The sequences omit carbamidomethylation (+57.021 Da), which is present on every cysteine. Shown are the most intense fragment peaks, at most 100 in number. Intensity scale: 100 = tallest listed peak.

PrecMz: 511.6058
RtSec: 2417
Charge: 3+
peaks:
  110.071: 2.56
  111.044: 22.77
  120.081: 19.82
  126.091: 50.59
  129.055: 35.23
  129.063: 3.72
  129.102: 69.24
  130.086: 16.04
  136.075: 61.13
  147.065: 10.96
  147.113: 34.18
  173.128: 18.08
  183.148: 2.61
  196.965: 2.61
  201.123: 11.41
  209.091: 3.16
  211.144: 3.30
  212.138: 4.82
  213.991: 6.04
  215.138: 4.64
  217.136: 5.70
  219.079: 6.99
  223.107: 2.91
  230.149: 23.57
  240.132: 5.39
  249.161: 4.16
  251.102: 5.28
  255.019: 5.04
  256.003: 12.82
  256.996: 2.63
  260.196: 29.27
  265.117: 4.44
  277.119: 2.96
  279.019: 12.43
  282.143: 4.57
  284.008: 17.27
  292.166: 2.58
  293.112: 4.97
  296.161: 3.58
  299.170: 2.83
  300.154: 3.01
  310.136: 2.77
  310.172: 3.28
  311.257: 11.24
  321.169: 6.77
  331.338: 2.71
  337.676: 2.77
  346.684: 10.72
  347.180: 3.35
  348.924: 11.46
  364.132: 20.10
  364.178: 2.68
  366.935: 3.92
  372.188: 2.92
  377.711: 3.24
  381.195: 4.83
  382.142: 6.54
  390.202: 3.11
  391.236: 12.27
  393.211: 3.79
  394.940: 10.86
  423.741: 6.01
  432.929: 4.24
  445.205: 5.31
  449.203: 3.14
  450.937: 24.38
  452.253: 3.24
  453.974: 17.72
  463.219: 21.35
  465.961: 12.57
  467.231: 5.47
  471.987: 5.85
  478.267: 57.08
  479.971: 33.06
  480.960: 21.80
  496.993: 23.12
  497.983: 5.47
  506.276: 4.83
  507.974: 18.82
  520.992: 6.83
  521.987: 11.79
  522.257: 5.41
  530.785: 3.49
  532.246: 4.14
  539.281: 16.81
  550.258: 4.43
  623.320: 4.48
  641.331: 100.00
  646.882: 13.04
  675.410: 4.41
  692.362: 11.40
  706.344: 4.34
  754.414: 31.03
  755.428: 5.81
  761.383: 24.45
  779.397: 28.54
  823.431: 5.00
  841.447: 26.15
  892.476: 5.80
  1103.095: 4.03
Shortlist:
1. TKYEK[+42.0106]SLYSMIK (99%)
Modified residues: acetylation on K5
Elemental formula: C70H113N15O21S
Theoretical neutral mass: 1531.7956 Da
Intensity explained: 60%
Bonds covered: 10 of 11
Protein match: Annexin A6 (ANXA6, P08133)
Precursor neutral mass: 1531.796 Da
Order not shown by the fragments: T1-K2
Ion assignments: K(ac)-NH3 immonium = 126.091, y1-H2O = 129.102, y1-NH3 = 130.086, Y immonium = 136.075, y1 = 147.113, internal-SL-CO = 173.128, internal-SL = 201.123, b2-H2O = 212.138, internal-SM = 219.079, internal-YS-CO = 223.107, b2 = 230.149, internal-YS = 251.102, y2 = 260.196, internal-YE-CO = 265.117, internal-EK[+42.0106]-H2O = 282.143, internal-KY = 292.166, internal-YE = 293.112, internal-EK[+42.0106] = 300.154, y5^2+ = 321.169, b5-H2O^2+ = 337.676, b5^2+ = 346.684, internal-YSM-H2O = 364.132, y6^2+ = 377.711, b6-H2O^2+ = 381.195, internal-YSM = 382.142, b6^2+ = 390.202, y3 = 391.236, b3 = 393.211, internal-YEK[+42.0106]-H2O = 445.205, internal-YEK[+42.0106] = 463.219, y4 = 478.267, y8^2+ = 506.276, b4 = 522.257, y5-H2O = 623.320, y5 = 641.331, b5 = 692.362, y6 = 754.414, b6-H2O = 761.383, b6 = 779.397, y7-H2O = 823.431, y7 = 841.447, b7 = 892.476

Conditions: Sample: Homo sapiens. Protease: trypsin. Fragmentation mode: HCD.